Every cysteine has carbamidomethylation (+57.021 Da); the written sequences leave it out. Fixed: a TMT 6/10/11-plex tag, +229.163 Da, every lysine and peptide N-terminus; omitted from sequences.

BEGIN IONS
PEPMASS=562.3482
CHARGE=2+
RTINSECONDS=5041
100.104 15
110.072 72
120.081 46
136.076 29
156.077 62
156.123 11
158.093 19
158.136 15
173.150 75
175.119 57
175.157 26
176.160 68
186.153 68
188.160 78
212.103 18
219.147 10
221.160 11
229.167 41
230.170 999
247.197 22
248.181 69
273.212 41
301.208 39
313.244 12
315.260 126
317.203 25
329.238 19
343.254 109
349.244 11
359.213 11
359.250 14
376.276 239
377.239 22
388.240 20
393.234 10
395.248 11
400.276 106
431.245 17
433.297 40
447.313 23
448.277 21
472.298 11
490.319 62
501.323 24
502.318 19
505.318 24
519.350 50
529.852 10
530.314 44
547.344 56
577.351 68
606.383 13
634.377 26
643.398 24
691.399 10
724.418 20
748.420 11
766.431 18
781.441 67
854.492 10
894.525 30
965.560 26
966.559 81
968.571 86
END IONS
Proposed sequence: LGFSGGK
Posterior probability: 0.99
PTMs: only the fixed ones
Matched intensity: 59%
Cleavages seen: 6 of 6
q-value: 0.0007
Measured neutral mass: 1122.682 Da
Fragment matches:
m/z 230.170: whole tag
m/z 376.276: y1
m/z 315.260: a1
m/z 343.254: b1
m/z 400.276: b2
m/z 577.351: y4
m/z 781.441: y6
m/z 490.319: y3
m/z 547.344: b3
m/z 519.350: a3
m/z 120.081: immonium F
m/z 433.297: y2
m/z 634.377: b4
m/z 724.418: y5
m/z 359.250: y1-NH3
m/z 606.383: a4
m/z 748.420: b6
m/z 691.399: b5

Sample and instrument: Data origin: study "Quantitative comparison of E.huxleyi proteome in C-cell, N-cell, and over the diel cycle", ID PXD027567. The sample derives from Emiliania huxleyi. Enzyme: trypsin. Instrument used: Q Exactive HF. Fragmentation used: HCD.